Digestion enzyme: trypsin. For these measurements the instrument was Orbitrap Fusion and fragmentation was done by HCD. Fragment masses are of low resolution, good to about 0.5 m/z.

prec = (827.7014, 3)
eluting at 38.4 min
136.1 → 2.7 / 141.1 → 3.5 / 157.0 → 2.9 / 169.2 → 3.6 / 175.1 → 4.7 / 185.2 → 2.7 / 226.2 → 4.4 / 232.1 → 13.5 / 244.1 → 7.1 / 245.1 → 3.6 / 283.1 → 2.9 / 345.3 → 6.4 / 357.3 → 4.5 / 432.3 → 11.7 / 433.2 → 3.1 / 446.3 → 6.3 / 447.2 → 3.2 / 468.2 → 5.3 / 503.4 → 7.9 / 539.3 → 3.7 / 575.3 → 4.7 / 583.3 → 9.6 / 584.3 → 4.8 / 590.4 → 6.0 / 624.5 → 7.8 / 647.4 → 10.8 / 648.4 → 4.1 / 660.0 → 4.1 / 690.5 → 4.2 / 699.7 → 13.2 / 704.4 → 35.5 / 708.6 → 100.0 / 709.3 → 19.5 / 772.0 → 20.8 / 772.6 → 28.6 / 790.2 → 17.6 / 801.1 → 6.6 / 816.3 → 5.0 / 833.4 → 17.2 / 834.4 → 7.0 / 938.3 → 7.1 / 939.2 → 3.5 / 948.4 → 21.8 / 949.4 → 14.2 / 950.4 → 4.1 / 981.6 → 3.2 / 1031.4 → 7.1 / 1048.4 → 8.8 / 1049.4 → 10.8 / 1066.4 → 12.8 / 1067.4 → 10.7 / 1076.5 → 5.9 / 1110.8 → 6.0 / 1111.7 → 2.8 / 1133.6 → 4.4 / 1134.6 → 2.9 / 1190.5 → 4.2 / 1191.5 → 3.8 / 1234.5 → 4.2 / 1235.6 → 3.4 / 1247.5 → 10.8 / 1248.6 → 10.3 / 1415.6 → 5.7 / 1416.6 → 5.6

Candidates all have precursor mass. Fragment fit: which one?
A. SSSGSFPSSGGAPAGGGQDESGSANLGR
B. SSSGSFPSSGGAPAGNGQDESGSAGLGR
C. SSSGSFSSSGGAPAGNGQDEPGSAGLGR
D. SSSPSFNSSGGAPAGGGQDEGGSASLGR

The answer is D. b and y ions matched: 13 for A, 15 for B, 6 for C and 25 for D.

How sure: near certain
Peak annotations:
232.1 → y2
244.1 → b3-H2O
345.3 → y3
432.3 → y4
433.2 → y4 M+1
446.3 → b5
503.4 → y5
575.3 → b6-H2O
590.4 → y6
624.5 → y14++
647.4 → y7
648.4 → y7 M+1
660.0 → y15++
699.7 → y16-H2O++ or y16-NH3++
704.4 → y8
708.6 → y16++
772.6 → y18++
801.1 → y19++
833.4 → y9
834.4 → y9 M+1
938.3 → b10
939.2 → b10 M+1
948.4 → y10
949.4 → y10 M+1
1048.4 → b12-H2O
1049.4 → b12-NH3
1066.4 → b12
1067.4 → b12 M+1
1076.5 → y11
1133.6 → y12
1134.6 → y12 M+1
1190.5 → y13
1191.5 → y13 M+1
1234.5 → b14
1235.6 → b14 M+1
1247.5 → y14
1248.6 → y14 M+1
1415.6 → y16
1416.6 → y16 M+1